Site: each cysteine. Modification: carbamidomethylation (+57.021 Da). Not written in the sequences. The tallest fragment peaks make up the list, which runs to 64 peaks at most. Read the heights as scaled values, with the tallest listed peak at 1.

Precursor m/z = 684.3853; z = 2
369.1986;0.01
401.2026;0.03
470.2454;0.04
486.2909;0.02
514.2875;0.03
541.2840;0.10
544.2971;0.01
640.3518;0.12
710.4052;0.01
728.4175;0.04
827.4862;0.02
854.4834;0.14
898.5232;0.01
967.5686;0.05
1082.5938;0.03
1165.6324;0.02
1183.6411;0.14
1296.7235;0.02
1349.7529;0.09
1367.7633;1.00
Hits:
- ALTDIK[hydroxyisobutyryl]VATGHR [90%]
Modified residues: hydroxyisobutyrylation on K6
Monoisotopic mass: 1366.7569 Da
Intensity explained: 95%
Bonds covered: 9 of 11
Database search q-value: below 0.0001
Organism: Mus musculus
Neutral mass: 1366.756 Da
Order not fixed by the main ion series: G10-R12
Fragment ions: y3 at 369.1986 | b4 at 401.2026 | y4 at 470.2454 | a5 at 486.2909 | b5 at 514.2875 | y5 at 541.2840 | internal-TDIK[hydroxyisobutyryl] at 544.2971 | y6 at 640.3518 | b6-H2O at 710.4052 | b6 at 728.4175 | b7 at 827.4862 | y7 at 854.4834 | b8 at 898.5232 | y8 at 967.5686 | y9 at 1082.5938 | y10-H2O at 1165.6324 | y10 at 1183.6411 | y11 at 1296.7235 | precursor at 1367.7633

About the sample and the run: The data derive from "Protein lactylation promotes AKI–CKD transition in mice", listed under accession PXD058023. Organism: Mus musculus. The sample: material: kidney. The protein sample was treated with trypsin for digestion. Spectra from timsTOF Pro. Multiply charged fragments may be listed at their singly charged m/z, since the data were charge-deconvoluted.